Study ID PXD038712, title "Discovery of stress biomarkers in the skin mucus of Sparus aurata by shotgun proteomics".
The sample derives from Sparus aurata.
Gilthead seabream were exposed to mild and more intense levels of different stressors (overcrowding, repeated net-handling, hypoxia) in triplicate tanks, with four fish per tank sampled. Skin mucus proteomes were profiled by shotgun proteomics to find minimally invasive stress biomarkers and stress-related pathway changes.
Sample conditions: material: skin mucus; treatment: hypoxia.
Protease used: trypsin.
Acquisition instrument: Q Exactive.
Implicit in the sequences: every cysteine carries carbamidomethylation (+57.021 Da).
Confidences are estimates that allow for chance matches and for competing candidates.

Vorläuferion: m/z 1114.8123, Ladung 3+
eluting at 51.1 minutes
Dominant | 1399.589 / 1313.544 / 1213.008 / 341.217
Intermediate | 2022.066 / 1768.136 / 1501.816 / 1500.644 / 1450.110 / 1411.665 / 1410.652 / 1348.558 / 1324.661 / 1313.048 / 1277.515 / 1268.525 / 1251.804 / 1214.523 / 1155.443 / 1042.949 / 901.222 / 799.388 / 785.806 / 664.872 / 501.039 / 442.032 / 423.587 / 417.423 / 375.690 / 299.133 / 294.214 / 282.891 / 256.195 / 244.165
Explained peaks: 244.17 y2 +PK, 341.22 y3 +P, 799.39 y7, 1410.65 y12, 1213.01 y20++, 1277.52 y21++ +E, 1313.05 y22++ +A, 1348.56 y23++ +A, 1268.53 y21-H2O++, 299.13 int NSP, 1313.54 y22++ iso1, 1411.67 y12 iso1
Rank 1: SAANTTTAAEPEDQWDEDNRPEDEQNSPPK [90%]
Formula: C136H204N40O59
Theoretical neutral mass: 3341.4192 Da
Share of listed intensity explained: 51%
Cleavages seen: 8 of 29
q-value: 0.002
Protein: PDS5 cohesin associated factor B (PDS5B, A0A671XSJ4)
Residues: 1226-1255
Measured neutral mass: 3341.415 Da
Residues whose order the peaks leave open: S1-T7, P11-D18, N19-D23, E24-S27, P29-K30